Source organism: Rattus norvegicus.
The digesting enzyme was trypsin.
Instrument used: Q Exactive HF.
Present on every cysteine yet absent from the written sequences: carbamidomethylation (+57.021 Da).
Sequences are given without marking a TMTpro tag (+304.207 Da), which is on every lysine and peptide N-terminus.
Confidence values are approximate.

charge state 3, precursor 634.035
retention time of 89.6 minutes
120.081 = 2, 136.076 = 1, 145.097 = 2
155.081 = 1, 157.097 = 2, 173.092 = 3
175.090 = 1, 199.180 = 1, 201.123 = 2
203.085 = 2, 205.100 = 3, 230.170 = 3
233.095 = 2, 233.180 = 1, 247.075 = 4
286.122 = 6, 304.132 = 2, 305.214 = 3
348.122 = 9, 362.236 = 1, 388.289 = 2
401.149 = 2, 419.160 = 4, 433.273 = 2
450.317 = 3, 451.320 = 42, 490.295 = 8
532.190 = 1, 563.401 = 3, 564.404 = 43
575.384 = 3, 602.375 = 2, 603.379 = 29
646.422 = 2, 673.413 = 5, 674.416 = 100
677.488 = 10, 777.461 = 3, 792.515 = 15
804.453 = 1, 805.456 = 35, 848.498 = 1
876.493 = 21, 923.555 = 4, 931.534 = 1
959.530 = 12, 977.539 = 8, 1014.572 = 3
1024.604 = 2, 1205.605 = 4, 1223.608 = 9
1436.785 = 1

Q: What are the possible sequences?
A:
- GAGLAMATMDIIK [0.99]

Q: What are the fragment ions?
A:
ion	m/z
internal-AT-CO	145.097
internal-AT-H2O	155.081
internal-AT	173.092
internal-AM-CO	175.090
internal-AM	203.085
internal-TM-CO	205.100
internal-TM	233.095
internal-MD	247.075
internal-MAT-H2O	286.122
internal-MAT	304.132
tag ion	305.214
internal-TMD	348.122
b1+	362.236
internal-ATMD	419.160
b2+	433.273
y1+	451.320
b3+	490.295
y2+	564.404
a4+	575.384
b4+	603.379
a5+	646.422
b5+	674.416
y3+	677.488
a6+	777.461
y4+	792.515
b6+	805.456
a7+	848.498
b7+	876.493
y5+	923.555
b8-H2O+	959.530
b8+	977.539
y6+	1024.604
b10-H2O+	1205.605
b10+	1223.608

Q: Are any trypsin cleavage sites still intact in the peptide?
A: The peptide contains none.

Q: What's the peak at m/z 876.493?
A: m/z: 876.493 | Ion: b7+ | Description: the first 7 residues (GAGLAMA), charge 1+

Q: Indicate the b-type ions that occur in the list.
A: b1, b2, b3, b4, b5, b6, b7, b8 and b10.

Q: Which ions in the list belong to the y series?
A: y1, y2, y3, y4, y5 and y6.